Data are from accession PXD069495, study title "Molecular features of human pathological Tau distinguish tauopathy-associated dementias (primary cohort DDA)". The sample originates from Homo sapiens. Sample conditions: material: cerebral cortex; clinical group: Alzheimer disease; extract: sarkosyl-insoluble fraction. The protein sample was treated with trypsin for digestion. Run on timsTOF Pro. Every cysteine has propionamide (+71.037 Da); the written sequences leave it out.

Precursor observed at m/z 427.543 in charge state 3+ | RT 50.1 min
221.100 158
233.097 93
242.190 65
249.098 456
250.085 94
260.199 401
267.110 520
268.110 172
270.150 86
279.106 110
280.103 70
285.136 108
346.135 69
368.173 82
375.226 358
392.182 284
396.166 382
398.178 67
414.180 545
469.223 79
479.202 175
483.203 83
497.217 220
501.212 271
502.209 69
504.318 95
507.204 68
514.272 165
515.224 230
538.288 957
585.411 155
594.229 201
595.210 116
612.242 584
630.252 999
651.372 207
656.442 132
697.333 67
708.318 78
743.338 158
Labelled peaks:
260.199,y2
375.226,y3
538.288,y4
651.372,y5
267.110,b2
414.180,b3
515.224,b4
630.252,b5
743.338,b6
249.098,b2-H2O
396.166,b3-H2O
497.217,b4-H2O
612.242,b5-H2O
502.209,b8-H2O++
285.136,internal HF
392.182,internal DLY
501.212,internal HFTD
Possible peptides:
#1 EHFTDLYDIK, high, 99%
Mods: none; Molecular formula: C59H85N13O19; Matched intensity: 73%; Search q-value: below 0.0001; Protein match: Clathrin heavy chain 1 (CLTC, Q00610); Protein positions: 628-637; Measured neutral mass: 1279.607 Da; Specificity: one end was not made by the enzyme